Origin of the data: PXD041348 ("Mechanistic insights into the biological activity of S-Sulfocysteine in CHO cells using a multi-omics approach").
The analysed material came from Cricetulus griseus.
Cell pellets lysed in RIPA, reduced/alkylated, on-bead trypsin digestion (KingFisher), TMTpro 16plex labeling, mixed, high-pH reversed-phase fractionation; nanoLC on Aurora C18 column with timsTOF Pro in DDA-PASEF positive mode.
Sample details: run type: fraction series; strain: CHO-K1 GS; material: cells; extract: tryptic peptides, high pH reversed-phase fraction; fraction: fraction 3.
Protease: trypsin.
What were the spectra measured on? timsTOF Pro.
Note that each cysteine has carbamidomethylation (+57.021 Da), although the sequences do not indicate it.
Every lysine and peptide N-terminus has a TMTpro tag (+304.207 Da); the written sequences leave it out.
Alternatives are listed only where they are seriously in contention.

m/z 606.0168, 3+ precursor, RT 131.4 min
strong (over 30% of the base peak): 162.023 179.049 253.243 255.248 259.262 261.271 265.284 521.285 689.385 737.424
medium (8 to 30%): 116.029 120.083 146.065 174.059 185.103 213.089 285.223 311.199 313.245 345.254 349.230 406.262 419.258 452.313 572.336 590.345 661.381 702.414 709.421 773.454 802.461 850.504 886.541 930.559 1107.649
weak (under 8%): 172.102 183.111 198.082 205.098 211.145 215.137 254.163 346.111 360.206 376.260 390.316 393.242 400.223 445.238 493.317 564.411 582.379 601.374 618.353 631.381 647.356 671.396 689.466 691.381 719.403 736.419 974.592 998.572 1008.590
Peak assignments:
m/z 702.414: y6
m/z 773.454: y7 +A
m/z 886.541: y8 +L
m/z 521.285: b2 +ES
m/z 618.353: b3 +P
m/z 689.385: b4 +A
m/z 802.461: b5 +I
m/z 406.262: a1
m/z 590.345: a3
What it could be:
#1 ESPAIQLASLEVVR (prob. 0.99)
PTMs: only the fixed ones
Calculated mass: 1815.0427 Da
Precursor mass error: -7.7 ppm
Bonds covered: 7 of 13
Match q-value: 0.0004
Stretches of unproven order: E1-S2, S9-R14